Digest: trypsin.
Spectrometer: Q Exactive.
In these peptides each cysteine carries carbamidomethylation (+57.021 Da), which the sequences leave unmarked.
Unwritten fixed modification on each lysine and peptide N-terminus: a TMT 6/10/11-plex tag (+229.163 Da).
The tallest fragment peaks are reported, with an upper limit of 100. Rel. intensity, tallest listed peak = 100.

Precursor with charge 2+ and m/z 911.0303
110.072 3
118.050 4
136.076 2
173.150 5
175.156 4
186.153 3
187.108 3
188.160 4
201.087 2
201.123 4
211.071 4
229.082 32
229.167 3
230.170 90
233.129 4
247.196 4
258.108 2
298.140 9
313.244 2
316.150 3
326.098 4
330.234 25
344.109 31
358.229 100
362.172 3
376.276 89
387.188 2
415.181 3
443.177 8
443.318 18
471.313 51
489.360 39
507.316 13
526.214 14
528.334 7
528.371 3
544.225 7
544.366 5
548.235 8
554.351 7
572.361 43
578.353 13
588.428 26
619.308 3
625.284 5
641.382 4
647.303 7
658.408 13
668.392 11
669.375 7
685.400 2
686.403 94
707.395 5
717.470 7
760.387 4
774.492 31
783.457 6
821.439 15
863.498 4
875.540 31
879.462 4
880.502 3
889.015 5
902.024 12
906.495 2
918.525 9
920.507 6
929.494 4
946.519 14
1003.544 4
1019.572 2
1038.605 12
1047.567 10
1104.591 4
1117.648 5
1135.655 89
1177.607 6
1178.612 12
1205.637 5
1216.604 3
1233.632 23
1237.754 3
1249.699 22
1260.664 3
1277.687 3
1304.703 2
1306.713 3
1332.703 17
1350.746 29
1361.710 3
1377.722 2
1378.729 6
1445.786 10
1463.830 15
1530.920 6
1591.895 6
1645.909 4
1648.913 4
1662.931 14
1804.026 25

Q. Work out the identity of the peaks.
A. {"136.076": "immonium Y", "230.170": "tag ion", "330.234": "a1", "358.229": "b1", "362.172": "PYT internal", "376.276": "y1", "387.188": "TGEV internal", "443.318": "a2", "471.313": "b2", "489.360": "y2", "544.366": "a3", "548.235": "PYTGE internal", "554.351": "b3-H2O", "572.361": "b3", "588.428": "y3", "647.303": "PYTGEV internal", "658.408": "a4", "668.392": "b4-H2O", "669.375": "b4-NH3", "686.403": "b4", "717.470": "y4", "774.492": "y5", "783.457": "b5", "875.540": "y6", "902.024": "prec-H2O 2+", "918.525": "a6", "929.494": "b6-NH3", "946.519": "b6", "1019.572": "a7", "1038.605": "y7", "1047.567": "b7", "1104.591": "b8", "1117.648": "y8-H2O", "1135.655": "y8", "1205.637": "a9", "1216.604": "b9-NH3", "1233.632": "b9", "1249.699": "y9", "1304.703": "a10", "1332.703": "b10", "1350.746": "y10", "1445.786": "b11", "1463.830": "y11"}

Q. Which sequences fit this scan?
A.
* QITNPYTGEVIK: 99%

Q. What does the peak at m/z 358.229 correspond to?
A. Ion b1 is the peak at m/z 358.229: the first residue (Q), charge 1+.

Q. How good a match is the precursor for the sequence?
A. A theoretical m/z of 911.0297 puts the error at +0.6 ppm.